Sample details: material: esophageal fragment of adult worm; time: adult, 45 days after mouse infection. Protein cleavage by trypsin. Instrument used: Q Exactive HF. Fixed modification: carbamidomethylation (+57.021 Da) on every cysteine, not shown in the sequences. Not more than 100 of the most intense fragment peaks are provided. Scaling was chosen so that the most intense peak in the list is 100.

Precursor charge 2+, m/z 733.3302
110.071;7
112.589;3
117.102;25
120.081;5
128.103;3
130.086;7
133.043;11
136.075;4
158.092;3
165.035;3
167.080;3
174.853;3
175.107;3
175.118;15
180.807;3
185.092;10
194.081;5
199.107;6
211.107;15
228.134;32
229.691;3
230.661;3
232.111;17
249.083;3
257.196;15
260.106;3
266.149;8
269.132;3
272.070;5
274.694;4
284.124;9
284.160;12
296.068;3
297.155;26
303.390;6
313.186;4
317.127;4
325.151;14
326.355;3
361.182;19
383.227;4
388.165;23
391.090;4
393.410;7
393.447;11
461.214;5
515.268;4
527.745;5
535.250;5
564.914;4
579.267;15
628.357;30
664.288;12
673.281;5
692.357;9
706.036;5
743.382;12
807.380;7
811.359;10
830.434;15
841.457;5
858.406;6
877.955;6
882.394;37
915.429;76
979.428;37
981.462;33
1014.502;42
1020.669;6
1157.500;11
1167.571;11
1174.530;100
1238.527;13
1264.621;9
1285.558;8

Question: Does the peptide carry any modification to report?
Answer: Yes. What should be reported: oxidation on M11.

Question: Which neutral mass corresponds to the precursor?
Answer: First m/z − 1.00728, then × 2: 1464.646 Da.

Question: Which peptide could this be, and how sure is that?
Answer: VQCVGDDIAWM[+15.9949]R
Certainty: 0.99

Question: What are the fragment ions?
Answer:
m/z 133.043: imm C(cam)
m/z 158.092: y1-NH3
m/z 175.118: y1
m/z 211.107: b2-NH3
m/z 228.134: b2
m/z 388.165: b3
m/z 515.268: y4-CH4SO
m/z 579.267: y4
m/z 628.357: y5-CH4SO
m/z 692.357: y5
m/z 743.382: y6-CH4SO
m/z 807.380: y6
m/z 858.406: y7-CH4SO
m/z 915.429: y8-CH4SO
m/z 979.428: y8
m/z 1014.502: y9-CH4SO
m/z 1174.530: y10-CH4SO
m/z 1238.527: y10
Likely co-fragmented peptide: TTPSVVAFTSDGER/2 at m/z 733.86, with y3 361.182, y6 664.288, y7 811.359, y8 882.394, y9 981.462, y12 1264.621